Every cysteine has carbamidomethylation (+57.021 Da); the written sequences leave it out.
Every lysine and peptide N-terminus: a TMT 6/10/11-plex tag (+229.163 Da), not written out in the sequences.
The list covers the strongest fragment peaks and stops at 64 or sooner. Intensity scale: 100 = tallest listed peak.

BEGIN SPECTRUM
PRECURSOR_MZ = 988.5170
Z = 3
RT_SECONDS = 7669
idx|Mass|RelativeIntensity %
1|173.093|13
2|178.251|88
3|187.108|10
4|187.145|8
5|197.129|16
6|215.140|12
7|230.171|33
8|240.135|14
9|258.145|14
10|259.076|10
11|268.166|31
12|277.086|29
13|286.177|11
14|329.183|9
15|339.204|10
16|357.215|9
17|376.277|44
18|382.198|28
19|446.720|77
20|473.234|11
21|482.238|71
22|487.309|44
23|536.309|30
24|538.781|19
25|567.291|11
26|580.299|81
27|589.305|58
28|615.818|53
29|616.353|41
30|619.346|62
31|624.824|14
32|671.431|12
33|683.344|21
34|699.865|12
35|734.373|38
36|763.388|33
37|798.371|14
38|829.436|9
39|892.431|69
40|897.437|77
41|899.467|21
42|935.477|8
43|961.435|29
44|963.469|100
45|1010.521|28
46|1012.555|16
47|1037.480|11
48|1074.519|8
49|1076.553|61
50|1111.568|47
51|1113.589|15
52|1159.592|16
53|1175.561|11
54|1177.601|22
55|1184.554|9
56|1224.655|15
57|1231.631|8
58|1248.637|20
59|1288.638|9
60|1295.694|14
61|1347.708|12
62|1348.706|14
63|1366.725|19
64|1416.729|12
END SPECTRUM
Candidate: TGVEM[Oxidation]EALTAVSVAALTIYDM[Oxidation]CK, almost certain
Mods: oxidation on M5 and oxidation on M21; Calculated monoisotopic mass: 2962.5107 Da; Mass error: +6.2 ppm; Intensity explained: 60%; Bonds covered: 16 of 22; Neutral mass: 2962.529 Da; Order not fixed by the main ion series: T1-V3, S12-L16
Peak labels: 963.469 -> b(7) | 897.437 -> y(5)-CH4SO | 892.431 -> b(6) | 619.346 -> y(3)-CH4SO | 1076.553 -> b(8) | 1111.568 -> y(7)-CH4SO | 376.277 -> y(1) | 487.309 -> b(3) | 616.353 -> b(4) | 734.373 -> y(4)-CH4SO | 763.388 -> b(5) | 230.171 -> intact tag | 268.166 -> internal ALT-H2O | 536.309 -> y(2) | 961.435 -> y(5) | 1010.521 -> y(6)-CH4SO | 1177.601 -> b(9) | 899.467 -> b(7)-CH4SO | 683.344 -> y(3) | 1248.637 -> b(10) | 1366.725 -> y(10)-CH4SO | 1159.592 -> b(9)-H2O | 1012.555 -> b(8)-CH4SO | 1224.655 -> y(8)-CH4SO | 798.371 -> y(4) | 258.145 -> internal AVS | 240.135 -> internal AVS-H2O | 1295.694 -> y(9)-CH4SO | 1348.706 -> b(11)+i | 1347.708 -> b(11) | 1416.729 -> b(12)-H2O | 1175.561 -> y(7) | 286.177 -> internal ALT | 357.215 -> internal ALTA | 329.183 -> internal SVAA | 935.477 -> a(7) | 1074.519 -> y(6)

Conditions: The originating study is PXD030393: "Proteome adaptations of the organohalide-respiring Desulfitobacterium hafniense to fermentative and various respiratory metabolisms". Source organism: Desulfitobacterium hafniense DCB-2. Recorded for this sample: strain: DCB-2; material: cells; extract: OFF-Gel peptide fraction; fraction: 01. Proteins were cut into peptides with trypsin. Instrument = Orbitrap Fusion Lumos; fragmentation = HCD.